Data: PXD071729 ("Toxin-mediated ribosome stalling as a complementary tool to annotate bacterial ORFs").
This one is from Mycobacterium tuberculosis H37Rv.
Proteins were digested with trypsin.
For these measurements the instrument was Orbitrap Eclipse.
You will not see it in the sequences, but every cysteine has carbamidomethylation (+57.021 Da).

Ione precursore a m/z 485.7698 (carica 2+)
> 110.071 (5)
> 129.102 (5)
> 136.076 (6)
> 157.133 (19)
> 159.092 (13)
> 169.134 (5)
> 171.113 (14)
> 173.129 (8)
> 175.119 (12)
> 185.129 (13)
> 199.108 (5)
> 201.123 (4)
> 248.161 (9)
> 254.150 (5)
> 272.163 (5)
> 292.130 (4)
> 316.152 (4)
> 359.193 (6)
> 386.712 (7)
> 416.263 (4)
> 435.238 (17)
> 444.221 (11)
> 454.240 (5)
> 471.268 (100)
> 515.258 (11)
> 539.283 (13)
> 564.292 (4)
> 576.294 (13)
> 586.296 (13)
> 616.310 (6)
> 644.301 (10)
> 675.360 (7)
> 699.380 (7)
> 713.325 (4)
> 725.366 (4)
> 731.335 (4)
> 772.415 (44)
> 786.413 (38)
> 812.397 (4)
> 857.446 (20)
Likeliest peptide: IASLDPAQR (99%)
Molecular formula: C41H71N13O14
Monoisotopic mass: 969.5243 Da
Error: +0.7 ppm
Backbone bonds with an ion: 6 of 8
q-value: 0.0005
Protein: Probable fatty acid synthase Fas (Fatty acid synthetase) (fas, P95029)
Position in protein: 2995-3003
Species: Mycobacterium tuberculosis
Termini: one end was not made by the enzyme
Residues the ladder does not order: P6-Q8
Fragment matches: 471.268 [y_4+]; 786.413 [y_7+]; 857.446 [y_8+]; 157.133 [a_2+]; 185.129 [b_2+]; 586.296 [y_5+]; 175.119 [y_1+]; 173.129 [int. SL-CO]; 699.380 [y_6+]; 454.240 [y_4-NH3+]; 254.150 [b_3-H2O+]; 272.163 [b_3+]; 201.123 [int. SL]; 316.152 [int. SLD]